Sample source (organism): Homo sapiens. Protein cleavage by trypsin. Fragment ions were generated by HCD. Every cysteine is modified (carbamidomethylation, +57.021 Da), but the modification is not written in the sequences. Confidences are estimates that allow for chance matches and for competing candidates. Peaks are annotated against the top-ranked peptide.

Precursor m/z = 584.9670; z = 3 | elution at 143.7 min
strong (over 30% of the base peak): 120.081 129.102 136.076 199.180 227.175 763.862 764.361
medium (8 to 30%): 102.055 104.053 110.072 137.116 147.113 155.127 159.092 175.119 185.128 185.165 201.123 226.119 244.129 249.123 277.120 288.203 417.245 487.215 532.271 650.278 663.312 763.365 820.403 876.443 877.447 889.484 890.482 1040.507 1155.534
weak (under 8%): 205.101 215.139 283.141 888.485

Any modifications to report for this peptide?
Yes, the peptide has deamidation on N7.

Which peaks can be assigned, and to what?
175.119 is y1 | 288.203 is y2 | 417.245 is y3 | 532.271 is y4 | 663.312 is y5 | 764.361 is y6 | 877.447 is y7 | 1040.507 is y8 | 1155.534 is y9 | 763.862 is y13 2+ | 820.403 is y14 2+ | 227.175 is b2 | 876.443 is b8 | 199.180 is a2 | 185.128 is int(LA) | 215.139 is int(IT) | 244.129 is int(DK) | 102.055 is E immonium | 104.053 is M immonium | 136.076 is Y immonium

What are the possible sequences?
ILAGDKN[+0.9840]YITMDELR [confident]